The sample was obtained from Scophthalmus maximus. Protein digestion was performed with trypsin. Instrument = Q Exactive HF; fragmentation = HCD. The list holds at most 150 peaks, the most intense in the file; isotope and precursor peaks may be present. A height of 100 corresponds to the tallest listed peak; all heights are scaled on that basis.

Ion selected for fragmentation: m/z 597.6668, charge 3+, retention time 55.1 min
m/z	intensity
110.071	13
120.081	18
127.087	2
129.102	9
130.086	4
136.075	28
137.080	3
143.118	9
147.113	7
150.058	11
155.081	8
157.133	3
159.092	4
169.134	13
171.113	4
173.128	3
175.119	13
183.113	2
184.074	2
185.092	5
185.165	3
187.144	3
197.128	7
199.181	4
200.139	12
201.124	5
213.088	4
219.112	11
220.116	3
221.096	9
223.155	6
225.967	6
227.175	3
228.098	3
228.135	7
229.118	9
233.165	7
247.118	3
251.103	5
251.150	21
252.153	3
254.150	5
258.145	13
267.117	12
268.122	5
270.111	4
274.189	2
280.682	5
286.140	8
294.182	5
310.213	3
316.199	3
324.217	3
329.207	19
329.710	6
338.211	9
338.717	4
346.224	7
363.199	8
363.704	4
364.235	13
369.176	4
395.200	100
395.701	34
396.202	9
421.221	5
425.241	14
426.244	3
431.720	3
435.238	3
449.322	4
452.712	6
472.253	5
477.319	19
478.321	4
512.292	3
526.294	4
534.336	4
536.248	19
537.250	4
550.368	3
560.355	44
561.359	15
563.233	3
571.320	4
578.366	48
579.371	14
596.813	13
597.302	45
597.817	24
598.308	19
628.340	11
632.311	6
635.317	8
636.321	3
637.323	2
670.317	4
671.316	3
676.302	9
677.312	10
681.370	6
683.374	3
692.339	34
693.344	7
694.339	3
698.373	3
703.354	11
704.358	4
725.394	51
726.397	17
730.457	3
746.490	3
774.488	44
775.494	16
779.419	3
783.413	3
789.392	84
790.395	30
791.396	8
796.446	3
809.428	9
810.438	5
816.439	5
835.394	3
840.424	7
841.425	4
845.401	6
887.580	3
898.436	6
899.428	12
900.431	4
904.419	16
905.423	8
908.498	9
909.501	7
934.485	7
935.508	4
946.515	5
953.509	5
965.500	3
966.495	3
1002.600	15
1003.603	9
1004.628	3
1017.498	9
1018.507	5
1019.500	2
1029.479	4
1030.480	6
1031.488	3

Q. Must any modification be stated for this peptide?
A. Yes. The peptide carries the following: oxidation on M14.

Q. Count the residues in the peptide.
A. Residues: 16.

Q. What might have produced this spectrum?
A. HLLITPVLDPGVDM(ox)VR
Confidence: 0.99

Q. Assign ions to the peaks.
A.
110.071,H immonium
127.087,internal-PG-CO
155.081,internal-PG
169.134,internal-PV-CO
175.119,y1+
185.092,internal-DP-CO
197.128,internal-PV
199.181,internal-LL-CO
201.124,internal-LD-CO
213.088,internal-DP
223.155,a2+
227.175,internal-LL
229.118,internal-LD
251.150,b2+
252.153,b2+ iso1
254.150,internal-PGV
270.111,internal-DPG
274.189,y2+
280.682,b5-H2O++
310.213,internal-PVL
329.207,b6-H2O++
329.710,b6-H2O++ iso1
338.211,b6++
346.224,b3-H2O+
363.199,y7-CH4SO++
363.704,y7-CH4SO++ iso1
364.235,b3+
369.176,internal-DPGV
395.200,y7++
395.701,y7++ iso1
396.202,y7++ iso2
421.221,y3+
425.241,internal-PVLD
426.244,internal-PVLD iso1
449.322,a4+
452.712,y8++
472.253,y4-CH4SO+
477.319,b4+
478.321,b4+ iso1
536.248,y4+
537.250,y4+ iso1
550.368,a5+
560.355,b5-H2O+
561.359,b5-H2O+ iso1
571.320,y5-CH4SO+
578.366,b5+
579.371,b5+ iso1
628.340,y6-CH4SO+
635.317,y5+
636.321,y5+ iso1
637.323,y5+ iso2
692.339,y6+
693.344,y6+ iso1
725.394,y7-CH4SO+
726.397,y7-CH4SO+ iso1
746.490,a7+
774.488,b7+
775.494,b7+ iso1
789.392,y7+
790.395,y7+ iso1
791.396,y7+ iso2
840.424,y8-CH4SO+
841.425,y8-CH4SO+ iso1
887.580,b8+
904.419,y8+
905.423,y8+ iso1
953.509,y9-CH4SO+
1002.600,b9+
1003.603,b9+ iso1
1017.498,y9+
1018.507,y9+ iso1

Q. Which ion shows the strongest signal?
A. Peak m/z 395.200 -> y7++: the last 7 residues (PGVDMVR), charge 2+.

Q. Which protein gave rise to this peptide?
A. alpha-glucosidase (si, A0A8D3C296), residues 725 to 740; the same sequence is also encoded elsewhere (other genes: 2).

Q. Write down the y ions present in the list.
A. y1, y2, y3, y4, y5, y6, y7, y8 and y9.